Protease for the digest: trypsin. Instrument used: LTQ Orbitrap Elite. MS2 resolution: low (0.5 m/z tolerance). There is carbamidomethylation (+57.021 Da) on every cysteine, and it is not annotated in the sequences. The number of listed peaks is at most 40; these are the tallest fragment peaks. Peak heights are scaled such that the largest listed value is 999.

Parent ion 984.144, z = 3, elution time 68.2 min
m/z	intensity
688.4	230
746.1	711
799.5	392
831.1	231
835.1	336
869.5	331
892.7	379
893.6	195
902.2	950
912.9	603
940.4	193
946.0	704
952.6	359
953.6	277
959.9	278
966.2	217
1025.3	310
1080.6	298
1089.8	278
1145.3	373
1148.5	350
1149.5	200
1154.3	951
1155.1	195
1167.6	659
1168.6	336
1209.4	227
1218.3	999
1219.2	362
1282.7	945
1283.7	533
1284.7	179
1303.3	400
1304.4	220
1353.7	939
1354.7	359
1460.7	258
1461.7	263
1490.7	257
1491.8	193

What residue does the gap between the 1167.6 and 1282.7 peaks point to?
It works out to 115.1, which fits aspartate (D) (residue mass 115.0).

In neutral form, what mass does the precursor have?
The expression (m/z − 1.00728) × 3 evaluates to 2949.410 Da.

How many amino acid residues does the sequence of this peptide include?
Its length is 26 residues.

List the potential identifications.
DVMGLKEEMDAAGLHADSQTYTWILR (confidence 99%)

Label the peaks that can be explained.
1218.3 → y21++
1154.3 → y20++
902.2 → y16++
1282.7 → y10
1353.7 → y11
746.1 → y12++
946.0 → y25+++
1167.6 → y9
912.9 → y24+++
1283.7 → y10 iso1
1303.3 → y23++
799.5 → b15++
892.7 → b17++
952.6 → y7
1354.7 → y11 iso1
1148.5 → b10
1168.6 → y9 iso1
835.1 → b16++
1025.3 → y18++
1080.6 → y8
959.9 → y17++
1089.8 → y19++
953.6 → y7 iso1
1461.7 → b14 iso1
1460.7 → b14
1490.7 → y12
831.1 → y14++
688.4 → y5
1149.5 → b10 iso1
1491.8 → y12 iso1

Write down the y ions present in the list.
y5, y7, y8, y9, y10, y11, y12, y14, y16, y17, y18, y19, y20, y21, y23, y24 and y25.

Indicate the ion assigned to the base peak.
What appears at m/z 1218.3 is y21++, namely the last 21 residues (KEEMDAAGLHADSQTYTWILR), charge 2+.

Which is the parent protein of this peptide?
Kinetoplast polyadenylation/uridylation factor 1 (10C8.390, Q587F7), residues 416 to 441.

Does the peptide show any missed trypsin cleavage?
Count: 1. Location: after K6.